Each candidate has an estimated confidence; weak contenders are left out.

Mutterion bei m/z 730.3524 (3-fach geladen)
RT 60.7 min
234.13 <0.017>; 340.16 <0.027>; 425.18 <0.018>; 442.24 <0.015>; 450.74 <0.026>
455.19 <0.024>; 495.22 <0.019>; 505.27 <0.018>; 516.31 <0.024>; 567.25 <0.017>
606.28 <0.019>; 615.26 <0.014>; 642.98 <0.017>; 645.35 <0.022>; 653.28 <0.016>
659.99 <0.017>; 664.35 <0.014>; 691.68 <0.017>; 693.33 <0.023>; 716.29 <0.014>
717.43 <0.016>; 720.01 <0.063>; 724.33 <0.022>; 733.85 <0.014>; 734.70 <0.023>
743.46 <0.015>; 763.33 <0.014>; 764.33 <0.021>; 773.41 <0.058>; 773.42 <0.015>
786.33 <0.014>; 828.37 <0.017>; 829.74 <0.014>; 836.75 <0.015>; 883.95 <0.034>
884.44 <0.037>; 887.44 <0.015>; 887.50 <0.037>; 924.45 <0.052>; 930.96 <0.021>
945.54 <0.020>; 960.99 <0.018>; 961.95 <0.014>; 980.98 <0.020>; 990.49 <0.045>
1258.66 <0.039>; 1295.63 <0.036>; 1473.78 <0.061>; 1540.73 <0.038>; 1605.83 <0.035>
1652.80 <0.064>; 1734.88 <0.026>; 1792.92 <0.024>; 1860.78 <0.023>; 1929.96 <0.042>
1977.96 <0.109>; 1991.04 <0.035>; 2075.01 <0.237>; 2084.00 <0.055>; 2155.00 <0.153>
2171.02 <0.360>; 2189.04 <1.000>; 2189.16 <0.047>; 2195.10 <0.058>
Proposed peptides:
  NPGADMMLTKDEIQEDLIR	99%
Formula: C91H153N25O33S2
Backbone bonds with an ion: 9 of 18
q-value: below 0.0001
Neutral mass: 2188.035 Da
Residues the ladder does not order: M6-T9, K10-I13, D16-R19
Interpreted peaks: 340.16 [b4], 455.19 [b5], 516.31 [y4], 645.35 [y5], 659.99 [y17(3+)], 773.42 [y6], 828.37 [b15-18(2+)], 960.99 [y16(2+)], 980.98 [y17-17(2+)], 1258.66 [y10], 1734.88 [y14], 1977.96 [y17], 2075.01 [y18], 2189.04 [parent]

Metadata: The proteins underwent trypsin digestion.